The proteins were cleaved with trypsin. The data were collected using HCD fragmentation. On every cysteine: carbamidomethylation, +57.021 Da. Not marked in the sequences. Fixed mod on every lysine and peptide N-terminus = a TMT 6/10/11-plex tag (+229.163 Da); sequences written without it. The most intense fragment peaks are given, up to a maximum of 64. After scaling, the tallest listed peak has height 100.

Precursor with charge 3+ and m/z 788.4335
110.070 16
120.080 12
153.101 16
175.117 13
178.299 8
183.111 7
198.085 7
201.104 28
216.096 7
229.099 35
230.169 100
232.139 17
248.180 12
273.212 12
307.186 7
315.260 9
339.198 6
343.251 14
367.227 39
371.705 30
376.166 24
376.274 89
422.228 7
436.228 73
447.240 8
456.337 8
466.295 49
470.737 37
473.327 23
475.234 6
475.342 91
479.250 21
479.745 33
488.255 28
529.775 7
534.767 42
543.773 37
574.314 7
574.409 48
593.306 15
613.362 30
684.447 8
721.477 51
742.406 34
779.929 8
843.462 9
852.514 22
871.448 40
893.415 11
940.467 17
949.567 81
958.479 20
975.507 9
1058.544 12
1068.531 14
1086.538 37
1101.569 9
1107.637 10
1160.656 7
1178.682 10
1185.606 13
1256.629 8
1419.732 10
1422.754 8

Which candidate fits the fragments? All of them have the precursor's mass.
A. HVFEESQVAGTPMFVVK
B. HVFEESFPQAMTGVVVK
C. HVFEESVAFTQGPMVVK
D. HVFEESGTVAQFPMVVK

HVFEESQVAGTPMFVVK, choice A.

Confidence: 99%
Assigned peaks: 230.169 intact tag | 475.342 y(2) | 376.274 y(1) | 949.567 y(6) | 436.228 b(5)^2 | 721.477 y(4) | 466.295 b(2) | 574.409 y(3) | 534.767 b(7)-H2O^2 | 871.448 b(5) | 367.227 b(1) | 1086.538 b(7) | 470.737 b(6)-H2O^2 | 543.773 b(7)^2 | 229.099 int. PM | 742.406 b(4) | 479.745 b(6)^2 | 371.705 b(4)^2 | 613.362 b(3) | 201.104 int. PM-CO | 376.166 int. PMF | 852.514 y(5) | 958.479 b(6) | 940.467 b(6)-H2O | 110.070 imm(H) | 593.306 b(8)^2 | 1068.531 b(7)-H2O | 1185.606 b(8) | 1058.544 a(7) | 120.080 imm(F) | 1107.637 y(8) | 1178.682 y(9) | 307.186 b(3)^2 | 198.085 int. SQ-H2O | 216.096 int. SQ | 1160.656 y(9)-H2O | 475.234 int. PMFV